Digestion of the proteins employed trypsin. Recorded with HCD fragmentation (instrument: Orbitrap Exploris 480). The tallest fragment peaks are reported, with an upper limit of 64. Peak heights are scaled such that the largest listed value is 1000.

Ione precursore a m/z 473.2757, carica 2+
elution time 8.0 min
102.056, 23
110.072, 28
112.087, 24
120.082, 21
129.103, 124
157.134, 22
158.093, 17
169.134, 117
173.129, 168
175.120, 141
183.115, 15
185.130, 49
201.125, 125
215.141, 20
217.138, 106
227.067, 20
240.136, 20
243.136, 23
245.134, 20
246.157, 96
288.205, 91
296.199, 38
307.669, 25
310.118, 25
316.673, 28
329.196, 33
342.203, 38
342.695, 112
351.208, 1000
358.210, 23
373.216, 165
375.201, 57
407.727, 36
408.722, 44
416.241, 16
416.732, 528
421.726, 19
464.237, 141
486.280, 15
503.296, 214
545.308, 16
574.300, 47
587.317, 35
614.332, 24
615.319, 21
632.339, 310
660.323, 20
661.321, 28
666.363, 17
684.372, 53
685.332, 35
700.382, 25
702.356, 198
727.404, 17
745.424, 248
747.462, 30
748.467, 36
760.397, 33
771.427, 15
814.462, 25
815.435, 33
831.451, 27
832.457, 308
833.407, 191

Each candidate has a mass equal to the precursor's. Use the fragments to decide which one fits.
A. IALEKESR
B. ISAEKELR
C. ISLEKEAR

C, which is ISLEKEAR. Matched b and y ions stand at 6 for A, 8 for B and 12 for C.

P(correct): 0.99
Annotated peaks: 102.056 imm E; 112.087 imm R-NH3; 158.093 y1-NH3; 173.129 a2; 175.120 y1; 183.115 b2-H2O; 201.125 b2; 215.141 internal LE-CO; 243.136 internal LE; 246.157 y2; 296.199 b3-H2O; 307.669 y5-H2O^2+; 316.673 y5^2+; 373.216 y6^2+; 375.201 y3; 407.727 y7-H2O^2+; 416.732 y7^2+; 503.296 y4; 614.332 y5-H2O; 615.319 y5-NH3; 632.339 y5; 745.424 y6; 771.427 b7; 815.435 y7-NH3; 832.457 y7